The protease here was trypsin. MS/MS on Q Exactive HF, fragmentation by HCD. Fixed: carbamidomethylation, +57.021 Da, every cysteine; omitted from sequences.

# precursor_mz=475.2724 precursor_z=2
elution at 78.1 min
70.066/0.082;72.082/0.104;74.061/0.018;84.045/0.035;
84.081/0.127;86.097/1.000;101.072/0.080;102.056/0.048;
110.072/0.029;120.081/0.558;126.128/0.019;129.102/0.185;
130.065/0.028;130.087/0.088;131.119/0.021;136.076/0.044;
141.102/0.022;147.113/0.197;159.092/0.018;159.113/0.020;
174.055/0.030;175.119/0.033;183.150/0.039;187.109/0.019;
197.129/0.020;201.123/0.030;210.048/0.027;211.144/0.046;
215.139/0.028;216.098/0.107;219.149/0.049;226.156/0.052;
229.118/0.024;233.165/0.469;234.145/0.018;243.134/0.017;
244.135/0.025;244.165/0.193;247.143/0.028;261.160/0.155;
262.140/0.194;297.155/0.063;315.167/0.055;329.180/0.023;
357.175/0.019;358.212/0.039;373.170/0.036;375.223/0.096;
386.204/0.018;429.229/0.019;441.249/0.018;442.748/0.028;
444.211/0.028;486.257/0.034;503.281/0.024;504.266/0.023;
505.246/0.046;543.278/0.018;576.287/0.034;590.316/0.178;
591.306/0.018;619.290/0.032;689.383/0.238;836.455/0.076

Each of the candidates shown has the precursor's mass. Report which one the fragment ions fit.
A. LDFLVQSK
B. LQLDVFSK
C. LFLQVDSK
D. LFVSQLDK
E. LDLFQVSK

Answer: D

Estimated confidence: very high
Peak labels:
72.082	immonium V
84.045	immonium Q-NH3
84.081	immonium K-NH3
86.097	immonium L/I
101.072	immonium Q
120.081	immonium F
129.102	y1-H2O
130.087	y1-NH3
147.113	y1
159.113	internal-VS-CO
187.109	internal-VS
201.123	internal-LD-CO
216.098	internal-SQ
219.149	internal-FV-CO
229.118	internal-LD
233.165	a2
247.143	internal-FV
261.160	b2
262.140	y2
297.155	internal-VSQ-H2O
315.167	internal-VSQ
329.180	internal-SQL
357.175	internal-QLD
375.223	y3
444.211	internal-SQLD
486.257	y4-NH3
503.281	y4
590.316	y5
689.383	y6
836.455	y7